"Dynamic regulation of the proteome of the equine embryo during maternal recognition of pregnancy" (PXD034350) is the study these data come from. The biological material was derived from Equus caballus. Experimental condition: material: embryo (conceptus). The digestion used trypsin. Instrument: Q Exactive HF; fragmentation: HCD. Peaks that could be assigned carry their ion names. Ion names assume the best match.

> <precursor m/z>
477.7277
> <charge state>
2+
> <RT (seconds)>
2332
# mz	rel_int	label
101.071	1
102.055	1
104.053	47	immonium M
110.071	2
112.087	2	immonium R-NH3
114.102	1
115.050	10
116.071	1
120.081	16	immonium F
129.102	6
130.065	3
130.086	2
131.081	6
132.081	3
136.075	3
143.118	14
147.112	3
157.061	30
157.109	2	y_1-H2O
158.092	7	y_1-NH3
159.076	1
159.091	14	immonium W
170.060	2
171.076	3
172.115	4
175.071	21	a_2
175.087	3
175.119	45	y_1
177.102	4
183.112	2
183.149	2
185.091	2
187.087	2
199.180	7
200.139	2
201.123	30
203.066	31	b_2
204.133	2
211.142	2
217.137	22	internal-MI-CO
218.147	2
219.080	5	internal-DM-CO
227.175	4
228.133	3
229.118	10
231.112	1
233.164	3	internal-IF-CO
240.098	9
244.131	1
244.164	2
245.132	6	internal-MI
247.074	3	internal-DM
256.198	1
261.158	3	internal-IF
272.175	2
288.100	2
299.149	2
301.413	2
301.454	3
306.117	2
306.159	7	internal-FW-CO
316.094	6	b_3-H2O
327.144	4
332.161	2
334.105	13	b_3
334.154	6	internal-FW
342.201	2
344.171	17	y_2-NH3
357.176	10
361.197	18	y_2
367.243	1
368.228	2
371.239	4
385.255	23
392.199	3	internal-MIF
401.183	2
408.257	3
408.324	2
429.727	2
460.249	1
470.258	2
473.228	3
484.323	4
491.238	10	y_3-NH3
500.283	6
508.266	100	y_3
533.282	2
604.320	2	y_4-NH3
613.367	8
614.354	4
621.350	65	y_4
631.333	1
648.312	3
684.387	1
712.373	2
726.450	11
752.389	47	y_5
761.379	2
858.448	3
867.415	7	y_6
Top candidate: SDMIFWR
How sure: secure, 99%
Elemental formula: C44H63N11O11S | Calculated monoisotopic mass: 953.4429 Da | Mass error: -2.2 ppm | Backbone bonds with an ion: 6 of 6 | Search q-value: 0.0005 | Observed mass: 953.441 Da